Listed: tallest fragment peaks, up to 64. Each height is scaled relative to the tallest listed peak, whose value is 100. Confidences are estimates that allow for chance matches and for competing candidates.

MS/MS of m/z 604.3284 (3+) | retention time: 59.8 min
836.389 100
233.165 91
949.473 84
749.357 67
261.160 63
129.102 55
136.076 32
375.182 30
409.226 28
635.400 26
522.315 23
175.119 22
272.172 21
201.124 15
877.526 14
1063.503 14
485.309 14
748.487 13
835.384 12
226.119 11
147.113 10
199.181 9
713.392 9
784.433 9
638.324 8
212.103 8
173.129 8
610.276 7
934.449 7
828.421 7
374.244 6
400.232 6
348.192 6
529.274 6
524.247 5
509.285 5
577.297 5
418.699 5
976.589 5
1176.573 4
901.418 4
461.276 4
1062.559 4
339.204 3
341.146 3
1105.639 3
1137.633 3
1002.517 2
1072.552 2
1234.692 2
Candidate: KYGEVEEVEILLHPR [very strong]
Formula: C82H131N21O25
Precursor error: +0.5 ppm
Matched intensity: 26%
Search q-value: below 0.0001
Protein match: Histone-lysine N-methyltransferase SETD1A (Setd1a, E9PYH6)
Position in protein: 116-130
Measured neutral mass: 1809.963 Da
Interpreted peaks:
175.119 → y1
272.172 → y2
409.226 → y3
522.315 → y4
635.400 → y5
748.487 → y6
877.526 → y7
976.589 → y8
1105.639 → y9
1234.692 → y10
577.297 → b5
835.384 → b7
934.449 → b8
1063.503 → b9
1176.573 → b10
136.076 → imm(Y)

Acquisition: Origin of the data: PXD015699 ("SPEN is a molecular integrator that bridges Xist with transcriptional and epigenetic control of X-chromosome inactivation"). The sample was obtained from Mus musculus. Proteins were proteolysed with trypsin. Instrument: Q Exactive HF-X (fragmentation by HCD).